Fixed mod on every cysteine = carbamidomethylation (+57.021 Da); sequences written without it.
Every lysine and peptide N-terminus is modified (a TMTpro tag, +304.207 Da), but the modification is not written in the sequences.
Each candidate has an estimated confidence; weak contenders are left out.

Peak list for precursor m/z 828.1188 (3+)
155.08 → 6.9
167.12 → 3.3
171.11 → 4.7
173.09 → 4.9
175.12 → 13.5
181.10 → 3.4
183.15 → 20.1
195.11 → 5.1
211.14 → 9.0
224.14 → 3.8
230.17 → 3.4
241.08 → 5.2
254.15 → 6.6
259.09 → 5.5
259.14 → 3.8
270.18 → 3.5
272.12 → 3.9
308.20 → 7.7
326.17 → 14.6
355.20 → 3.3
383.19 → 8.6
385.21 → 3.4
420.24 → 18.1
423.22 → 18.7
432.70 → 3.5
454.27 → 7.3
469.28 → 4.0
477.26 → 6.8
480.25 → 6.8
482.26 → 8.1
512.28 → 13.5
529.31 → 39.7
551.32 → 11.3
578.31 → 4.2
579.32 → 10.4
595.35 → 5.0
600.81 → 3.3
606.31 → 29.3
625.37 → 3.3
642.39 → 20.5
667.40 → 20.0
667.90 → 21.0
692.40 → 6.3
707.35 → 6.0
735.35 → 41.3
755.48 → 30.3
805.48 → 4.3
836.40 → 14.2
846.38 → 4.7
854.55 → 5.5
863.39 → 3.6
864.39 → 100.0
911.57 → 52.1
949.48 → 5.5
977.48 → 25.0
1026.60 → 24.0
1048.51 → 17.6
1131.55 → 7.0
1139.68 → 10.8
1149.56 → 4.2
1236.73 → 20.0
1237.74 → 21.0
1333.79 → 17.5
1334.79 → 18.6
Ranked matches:
* DGEEELATPPLDGVILPGVTR | very strong, 99%
Error: +2.4 ppm | Matched intensity: 93% | Bond coverage: 17 of 20 | Order not fixed by the main ion series: P17-T20
Annotated peaks:
155.08 → int. PG
167.12 → int. PP-CO
173.09 → int. AT
175.12 → y1
183.15 → int. PL-CO
195.11 → int. PP
211.14 → int. PL
241.08 → int. EE-H2O
254.15 → int. PGV
259.09 → int. EE
259.14 → y2-NH3
270.18 → int. GVI
272.12 → int. DGV
308.20 → int. PPL
326.17 → int. PLD
355.20 → int. PGVT
383.19 → int. PLDG
385.21 → int. LDGV
420.24 → b1
423.22 → int. PPLD
477.26 → b2
480.25 → int. PPLDG
482.26 → int. PLDGV
512.28 → y5-NH3
529.31 → y5
578.31 → a3
579.32 → int. PPLDGV
595.35 → int. PLDGVI
606.31 → b3
625.37 → y6-NH3
642.39 → y6
667.40 → y13++
667.90 → y13++ isotope
707.35 → a4
735.35 → b4
755.48 → y7
836.40 → a5
846.38 → b5-H2O
854.55 → y8
864.39 → b5
911.57 → y9
949.48 → a6
977.48 → b6
1026.60 → y10
1048.51 → b7
1131.55 → b8-H2O
1139.68 → y11
1149.56 → b8
1236.73 → y12
1237.74 → y12 isotope
1333.79 → y13
1334.79 → y13 isotope

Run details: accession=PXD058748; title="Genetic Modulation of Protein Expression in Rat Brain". Organism(s): Rattus norvegicus. The sample: material: whole brain. Cleaved with trypsin. Tandem mass spectra were obtained on Orbitrap Fusion by means of HCD fragmentation.